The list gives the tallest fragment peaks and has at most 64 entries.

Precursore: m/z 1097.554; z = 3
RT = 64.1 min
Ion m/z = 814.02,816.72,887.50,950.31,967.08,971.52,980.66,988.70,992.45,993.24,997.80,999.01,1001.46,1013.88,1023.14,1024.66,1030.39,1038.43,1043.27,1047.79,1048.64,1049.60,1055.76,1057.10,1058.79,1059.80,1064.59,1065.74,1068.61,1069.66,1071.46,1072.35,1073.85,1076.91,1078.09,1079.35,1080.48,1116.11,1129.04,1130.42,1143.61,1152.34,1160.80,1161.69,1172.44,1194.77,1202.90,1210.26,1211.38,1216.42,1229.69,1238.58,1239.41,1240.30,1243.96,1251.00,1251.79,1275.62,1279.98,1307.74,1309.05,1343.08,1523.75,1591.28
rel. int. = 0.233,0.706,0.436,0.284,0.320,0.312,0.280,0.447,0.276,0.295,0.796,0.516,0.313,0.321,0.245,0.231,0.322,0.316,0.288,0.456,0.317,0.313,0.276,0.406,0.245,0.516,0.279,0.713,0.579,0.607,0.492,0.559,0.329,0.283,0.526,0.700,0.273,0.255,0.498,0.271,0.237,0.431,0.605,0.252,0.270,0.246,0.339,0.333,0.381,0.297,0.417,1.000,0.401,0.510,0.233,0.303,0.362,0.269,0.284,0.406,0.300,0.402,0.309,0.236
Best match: NFDREIGHKNPSAMAVESFTATAPFVQIGR
Conf.: 90%
Molecular formula: C145H224N42O44S | Cleavages seen: 7 of 29 | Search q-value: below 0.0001 | From protein: Transmembrane protein 43 (Tmem43, Q5XIP9) | Protein positions: 160-189 | Protein's organism: Rattus norvegicus
Peak annotations: 816.72 is y7, 887.50 is y8, 988.70 is y9, 992.45 is y19²⁺ or b18²⁺, 1059.80 is y10, 1152.34 is b21²⁺, 1160.80 is y11, 1194.77 is b10-NH3, 1202.90 is b22²⁺, 1238.58 is b23²⁺, 1307.74 is y12, 1523.75 is y14

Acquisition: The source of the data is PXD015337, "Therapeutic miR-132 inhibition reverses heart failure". The sample derives from Rattus norvegicus. Conditions of this sample: material: neonatal rat cardiomyocytes, membrane protein fraction. Proteolytic enzyme: trypsin. MS used: Orbitrap Fusion Lumos. The fragment scans are low resolution (about ±0.5 m/z).